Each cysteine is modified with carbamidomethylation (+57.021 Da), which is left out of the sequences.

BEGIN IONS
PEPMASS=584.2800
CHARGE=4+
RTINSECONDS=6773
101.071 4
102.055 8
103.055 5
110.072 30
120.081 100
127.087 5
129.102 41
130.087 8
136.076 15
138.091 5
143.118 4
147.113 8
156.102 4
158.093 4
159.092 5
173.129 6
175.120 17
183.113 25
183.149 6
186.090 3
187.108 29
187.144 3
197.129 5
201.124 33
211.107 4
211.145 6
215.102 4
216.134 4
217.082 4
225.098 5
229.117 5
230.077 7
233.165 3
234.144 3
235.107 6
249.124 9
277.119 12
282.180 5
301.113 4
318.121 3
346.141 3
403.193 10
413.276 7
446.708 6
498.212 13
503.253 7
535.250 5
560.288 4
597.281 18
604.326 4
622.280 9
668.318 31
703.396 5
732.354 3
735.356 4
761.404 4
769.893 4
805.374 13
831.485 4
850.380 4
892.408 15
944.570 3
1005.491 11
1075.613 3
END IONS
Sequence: EVFESSKM[Oxidation]DFILSHAVYCR 90%
Modified residues: oxidation on M8
Molecular formula: C103H156N26O32S2
Precursor error: +3.8 ppm
Intensity explained: 58%
From protein: UDP-glucose:glycoprotein glucosyltransferase 1 (UGGT1, Q9NYU2)
Residues the ladder does not order: E1-V2, F3-I11, Y17-C18
Marked peaks:
175.120 → y1
498.212 → y3
597.281 → y4
668.318 → y5
805.374 → y6
403.193 → y6^2
892.408 → y7
446.708 → y7^2
1005.491 → y8
503.253 → y8^2
229.117 → b2
158.093 → y1-NH3
318.121 → y2-NH3
211.107 → b2-H2O
102.055 → a1
201.124 → a2
216.134 → internal-SK
217.082 → internal-ES
225.098 → internal-SH
249.124 → internal-FE-CO
277.119 → internal-FE
110.072 → imm H
120.081 → imm F
136.076 → imm Y

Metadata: Organism: Homo sapiens. Cells stimulated with interleukin 1-beta, fractionated into cytoplasmic protein fraction, digested for bottom-up proteomics; data-dependent acquisition on a Q Exactive orbitrap, MaxQuant label-free quantification. The sample: material: primary fibroblasts; treatment: interleukin 1-beta; extract: cytoplasmic fraction; method: Q Exactive, data-dependent, label-free. Digestion: trypsin. Method used for fragmentation: HCD.